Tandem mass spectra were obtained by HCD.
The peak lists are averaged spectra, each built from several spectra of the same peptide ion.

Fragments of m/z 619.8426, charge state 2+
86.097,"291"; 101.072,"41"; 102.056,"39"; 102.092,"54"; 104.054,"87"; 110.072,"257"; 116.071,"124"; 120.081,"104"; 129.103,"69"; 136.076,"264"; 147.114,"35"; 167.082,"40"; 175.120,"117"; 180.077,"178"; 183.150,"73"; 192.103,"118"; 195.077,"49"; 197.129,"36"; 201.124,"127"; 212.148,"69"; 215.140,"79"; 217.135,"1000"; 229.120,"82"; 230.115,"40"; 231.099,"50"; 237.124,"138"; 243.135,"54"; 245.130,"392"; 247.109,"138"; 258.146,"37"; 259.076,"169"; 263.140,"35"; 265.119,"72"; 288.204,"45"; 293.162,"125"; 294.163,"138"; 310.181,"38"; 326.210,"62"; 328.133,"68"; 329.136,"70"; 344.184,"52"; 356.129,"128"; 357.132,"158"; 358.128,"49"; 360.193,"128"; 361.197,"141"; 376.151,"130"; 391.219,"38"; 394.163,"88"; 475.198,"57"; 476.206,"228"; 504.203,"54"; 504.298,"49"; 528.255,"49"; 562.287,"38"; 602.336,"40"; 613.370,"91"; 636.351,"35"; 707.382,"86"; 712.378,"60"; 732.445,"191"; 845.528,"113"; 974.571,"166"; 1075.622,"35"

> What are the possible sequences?
YTEILPLYAR
Match probability: 0.99

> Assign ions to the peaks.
[(86.097, "imm(L/I)"), (102.056, "imm(E)"), (136.076, "imm(Y)"), (175.120, "y1"), (237.124, "a2"), (247.109, "b2-H2O"), (265.119, "b2"), (310.181, "y5++"), (344.184, "int TEI"), (376.151, "b3-H2O"), (394.163, "b3"), (504.298, "y4-H2O"), (732.445, "y6"), (845.528, "y7"), (974.571, "y8"), (1075.622, "y9")]